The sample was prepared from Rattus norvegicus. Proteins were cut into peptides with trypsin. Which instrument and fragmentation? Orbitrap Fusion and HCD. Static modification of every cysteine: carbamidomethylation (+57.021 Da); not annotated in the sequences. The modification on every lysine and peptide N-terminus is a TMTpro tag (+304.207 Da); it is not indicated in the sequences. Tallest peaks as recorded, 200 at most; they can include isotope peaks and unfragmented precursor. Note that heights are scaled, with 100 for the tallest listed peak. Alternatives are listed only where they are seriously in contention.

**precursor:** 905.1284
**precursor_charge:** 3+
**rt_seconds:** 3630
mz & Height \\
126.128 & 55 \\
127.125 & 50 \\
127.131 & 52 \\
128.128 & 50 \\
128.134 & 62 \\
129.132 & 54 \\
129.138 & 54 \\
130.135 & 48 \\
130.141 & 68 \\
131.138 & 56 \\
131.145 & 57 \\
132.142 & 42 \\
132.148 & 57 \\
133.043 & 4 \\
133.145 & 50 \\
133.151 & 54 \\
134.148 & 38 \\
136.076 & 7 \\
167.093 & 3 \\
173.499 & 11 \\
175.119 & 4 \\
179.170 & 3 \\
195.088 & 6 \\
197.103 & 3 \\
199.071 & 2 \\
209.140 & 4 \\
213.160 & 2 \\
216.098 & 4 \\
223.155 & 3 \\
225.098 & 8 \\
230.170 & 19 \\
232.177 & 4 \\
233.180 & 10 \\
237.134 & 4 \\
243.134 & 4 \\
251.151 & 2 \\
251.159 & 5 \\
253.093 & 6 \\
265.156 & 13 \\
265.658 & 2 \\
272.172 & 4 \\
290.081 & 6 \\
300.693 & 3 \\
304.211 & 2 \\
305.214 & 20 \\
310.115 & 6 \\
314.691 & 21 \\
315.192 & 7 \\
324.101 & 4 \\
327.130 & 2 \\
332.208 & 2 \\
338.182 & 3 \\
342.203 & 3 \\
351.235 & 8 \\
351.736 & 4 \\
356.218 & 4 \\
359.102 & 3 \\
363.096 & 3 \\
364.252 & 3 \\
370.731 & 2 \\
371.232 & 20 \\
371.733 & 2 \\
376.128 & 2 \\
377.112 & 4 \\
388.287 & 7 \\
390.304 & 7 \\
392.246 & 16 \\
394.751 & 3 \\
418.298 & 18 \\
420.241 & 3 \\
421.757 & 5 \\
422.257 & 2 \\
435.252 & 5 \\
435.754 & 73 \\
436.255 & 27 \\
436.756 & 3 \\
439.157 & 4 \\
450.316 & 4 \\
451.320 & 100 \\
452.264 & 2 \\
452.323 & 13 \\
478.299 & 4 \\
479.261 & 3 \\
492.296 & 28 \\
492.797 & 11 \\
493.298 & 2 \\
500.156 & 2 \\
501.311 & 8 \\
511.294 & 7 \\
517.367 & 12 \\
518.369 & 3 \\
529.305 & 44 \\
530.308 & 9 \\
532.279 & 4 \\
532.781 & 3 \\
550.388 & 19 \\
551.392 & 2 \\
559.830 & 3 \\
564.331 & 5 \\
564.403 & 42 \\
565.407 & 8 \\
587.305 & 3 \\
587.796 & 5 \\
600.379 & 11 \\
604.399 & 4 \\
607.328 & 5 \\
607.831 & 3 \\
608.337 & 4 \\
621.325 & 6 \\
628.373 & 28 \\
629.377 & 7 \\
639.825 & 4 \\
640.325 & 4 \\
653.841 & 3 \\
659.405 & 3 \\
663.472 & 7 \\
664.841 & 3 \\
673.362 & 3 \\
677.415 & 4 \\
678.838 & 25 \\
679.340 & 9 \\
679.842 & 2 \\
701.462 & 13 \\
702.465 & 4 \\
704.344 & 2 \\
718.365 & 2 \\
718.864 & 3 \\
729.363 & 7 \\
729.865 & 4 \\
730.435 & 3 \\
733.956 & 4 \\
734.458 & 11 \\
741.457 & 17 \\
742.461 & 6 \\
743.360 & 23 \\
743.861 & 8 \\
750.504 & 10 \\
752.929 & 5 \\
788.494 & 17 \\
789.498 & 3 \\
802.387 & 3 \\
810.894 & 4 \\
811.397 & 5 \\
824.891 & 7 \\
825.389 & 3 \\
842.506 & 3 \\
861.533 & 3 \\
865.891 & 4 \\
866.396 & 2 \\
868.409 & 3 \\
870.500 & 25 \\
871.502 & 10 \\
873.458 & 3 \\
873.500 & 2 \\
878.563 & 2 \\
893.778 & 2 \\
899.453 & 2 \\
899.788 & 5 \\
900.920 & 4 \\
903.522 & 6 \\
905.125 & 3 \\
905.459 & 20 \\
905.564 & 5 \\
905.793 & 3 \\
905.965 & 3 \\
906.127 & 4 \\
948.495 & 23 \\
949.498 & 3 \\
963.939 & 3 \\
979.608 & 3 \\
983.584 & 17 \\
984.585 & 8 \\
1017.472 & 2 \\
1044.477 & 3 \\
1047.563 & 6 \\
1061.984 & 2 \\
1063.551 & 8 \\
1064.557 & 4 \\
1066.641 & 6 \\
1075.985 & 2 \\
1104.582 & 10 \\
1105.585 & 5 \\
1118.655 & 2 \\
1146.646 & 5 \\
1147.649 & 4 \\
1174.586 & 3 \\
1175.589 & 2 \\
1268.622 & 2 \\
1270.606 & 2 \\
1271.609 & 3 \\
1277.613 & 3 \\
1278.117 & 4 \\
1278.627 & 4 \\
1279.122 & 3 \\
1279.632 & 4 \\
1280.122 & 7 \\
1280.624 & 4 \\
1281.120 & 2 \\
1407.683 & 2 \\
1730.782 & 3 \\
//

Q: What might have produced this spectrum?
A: SHVLELYCESQCDSHLK, probability 0.90

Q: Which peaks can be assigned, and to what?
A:
126.13,tag reporter
127.13,tag reporter
127.13,tag reporter
128.13,tag reporter
128.13,tag reporter
129.13,tag reporter
129.14,tag reporter
130.14,tag reporter
130.14,tag reporter
131.14,tag reporter
131.15,tag reporter
132.14,tag reporter
132.15,tag reporter
133.04,imm(C(cam))
133.15,tag reporter
133.15,tag reporter
134.15,tag reporter
136.08,imm(Y)
197.10,int SH-CO
209.14,int HV-CO
213.16,int VL
216.10,int SQ
223.16,int HL-CO
225.10,int SH
237.13,int HV
243.13,int LE
251.15,int HL
265.16,b2 2+
265.66,b2 2+ iso1
290.08,int CE
305.21,cleaved tag
314.69,b3 2+
315.19,b3 2+ iso1
324.10,int YC
338.18,int SHL
342.20,int VLE
351.24,y3 2+
351.74,y3 2+ iso1
356.22,int LEL
359.10,int CES-H2O
363.10,int CDS
364.25,a1
371.23,b4 2+
371.73,b4 2+ iso1
376.13,int SQC
377.11,int CES
392.25,b1
394.75,y4 2+
435.75,b5 2+
436.26,b5 2+ iso1
436.76,b5 2+ iso2
451.32,y1
452.26,y5 2+
452.32,y1 iso1
479.26,int HVLE
492.30,b6 2+
492.80,b6 2+ iso1
493.30,b6 2+ iso2
500.16,int CDSH
501.31,a2
511.29,b2-H2O
529.31,b2
530.31,b2 iso1
532.28,y6 2+
532.78,y6 2+ iso1
564.40,y2
565.41,y2 iso1
587.31,y7-H2O 2+
587.80,y7-NH3 2+
600.38,a3
628.37,b3
629.38,b3 iso1
639.83,y8 2+
640.33,y8 2+ iso1
653.84,b8 2+
701.46,y3
702.47,y3 iso1
704.34,y9 2+
718.37,b9 2+
718.86,b9 2+ iso1
741.46,b4
742.46,b4 iso1
788.49,y4
789.50,y4 iso1
842.51,a5
865.89,y11 2+
866.40,y11 2+ iso1
870.50,b5
871.50,b5 iso1
899.45,prec-NH3 3+
899.79,prec-NH3 3+ iso1
903.52,y5
905.13,prec 3+
983.58,b6
984.59,b6 iso1
1063.55,y6
1064.56,y6 iso1
1118.66,a7
1146.65,b7
1147.65,b7 iso1
1174.59,y7-NH3
1175.59,y7-NH3 iso1
1407.68,y9
1730.78,y11